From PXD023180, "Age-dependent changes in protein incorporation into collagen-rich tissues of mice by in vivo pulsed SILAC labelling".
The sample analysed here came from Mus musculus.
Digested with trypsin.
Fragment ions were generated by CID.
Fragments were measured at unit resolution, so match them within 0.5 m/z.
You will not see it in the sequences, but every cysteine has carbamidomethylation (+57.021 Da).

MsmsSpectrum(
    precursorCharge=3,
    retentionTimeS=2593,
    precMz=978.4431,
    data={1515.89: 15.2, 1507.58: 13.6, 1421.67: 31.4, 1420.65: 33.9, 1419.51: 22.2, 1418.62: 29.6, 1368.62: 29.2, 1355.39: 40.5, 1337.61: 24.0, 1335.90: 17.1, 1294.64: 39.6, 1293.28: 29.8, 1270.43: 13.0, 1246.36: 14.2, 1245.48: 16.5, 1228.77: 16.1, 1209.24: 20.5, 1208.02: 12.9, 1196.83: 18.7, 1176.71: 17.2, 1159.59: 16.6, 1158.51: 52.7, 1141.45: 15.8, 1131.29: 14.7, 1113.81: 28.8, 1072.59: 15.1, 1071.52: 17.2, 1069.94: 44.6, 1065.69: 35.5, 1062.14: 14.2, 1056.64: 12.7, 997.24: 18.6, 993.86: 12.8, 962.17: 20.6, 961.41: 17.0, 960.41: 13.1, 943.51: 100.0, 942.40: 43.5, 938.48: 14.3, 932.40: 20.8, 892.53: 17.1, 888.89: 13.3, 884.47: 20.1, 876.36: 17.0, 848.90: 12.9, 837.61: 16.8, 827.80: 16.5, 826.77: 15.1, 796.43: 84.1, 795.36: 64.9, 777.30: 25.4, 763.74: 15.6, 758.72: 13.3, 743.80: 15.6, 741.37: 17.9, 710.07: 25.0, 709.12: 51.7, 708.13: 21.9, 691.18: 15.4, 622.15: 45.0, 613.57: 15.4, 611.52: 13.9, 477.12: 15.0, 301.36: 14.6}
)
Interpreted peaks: 477.12 (y4); 708.13 (y7); 777.30 (y8-H2O); 795.36 (y8); 888.89 (b17++); 932.40 (b18++); 942.40 (y9); 960.41 (b9-H2O); 1065.69 (b10); 1069.94 (b20++); 1071.52 (y10); 1113.81 (b21++); 1141.45 (y11-NH3); 1158.51 (y11); 1159.59 (y11 13C); 1176.71 (b23-H2O++); 1196.83 (y23++); 1245.48 (y12); 1246.36 (y12 13C); 1293.28 (b25++)
First choice: LLEGEDAHLSSSQFSSSSQ(deam)FSSGSQSSR
Reliability: tentative, 55%
Lower-ranked matches: LLEGEDAHLSSSQFSSSSQFSSGSQ(deam)SSR - doubtful, 25%; LLEGEDAHLSSSQ(deam)FSSSSQFSSGSQSSR - doubtful, 5%
Same sequence; the site is what is uncertain.
Protein match: Keratin, type I cytoskeletal 14 (Krt14, Q61781) | Taxon: Mus musculus | Precursor neutral mass: 2932.307 Da